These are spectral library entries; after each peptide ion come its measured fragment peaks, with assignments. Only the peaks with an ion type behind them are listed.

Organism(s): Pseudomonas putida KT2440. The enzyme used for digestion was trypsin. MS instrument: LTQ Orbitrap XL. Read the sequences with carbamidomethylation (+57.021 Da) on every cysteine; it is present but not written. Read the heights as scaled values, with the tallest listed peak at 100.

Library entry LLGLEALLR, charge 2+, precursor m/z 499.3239
[86.097, 100] "imm(L/I)"
[771.469, 31] "y7"
[199.180, 29] "a2"
[386.240, 6] "y7++"
[227.174, 6] "b2"
[601.365, 5] "y5"
[175.119, 5] "y1"
[284.195, 3] "b3"
[171.112, 3] "int(LG)"
[884.555, 1] "y8"
[102.055, 1] "imm(E)"
Estimated confidence: 0.99

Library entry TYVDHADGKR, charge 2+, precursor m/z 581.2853
[237.123, 100] "a2"
[265.118, 66] "b2"
[449.230, 50] "y8++"
[546.298, 41] "y5"
[897.448, 41] "y8"
[798.389, 33] "y7"
[342.183, 30] "y6++"
[110.072, 30] "imm(H)"
[175.119, 29] "y1"
[360.235, 28] "y3"
[683.357, 26] "y6"
[530.762, 25] "y9++"
Estimated confidence: 0.99

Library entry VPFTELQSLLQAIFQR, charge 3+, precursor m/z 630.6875
[762.422, 100] "y6"
[634.364, 96] "y5"
[450.244, 63] "y3"
[563.327, 56] "y4"
[884.450, 41] "b8-H2O"
[875.508, 37] "y7"
[902.452, 22] "b8"
[175.118, 18] "y1"
[1015.539, 18] "b9"
[745.397, 16] "y6-NH3"
[242.149, 13] "int(LQ)"
[815.428, 9] "b7"
[687.372, 8] "b6"
[716.362, 8] "int(PFTELQ)"
[303.175, 7] "y2"
[588.299, 7] "int(PFTEL)"
[997.530, 4] "b9-H2O"
[574.282, 3] "b5"
Estimated confidence: 0.99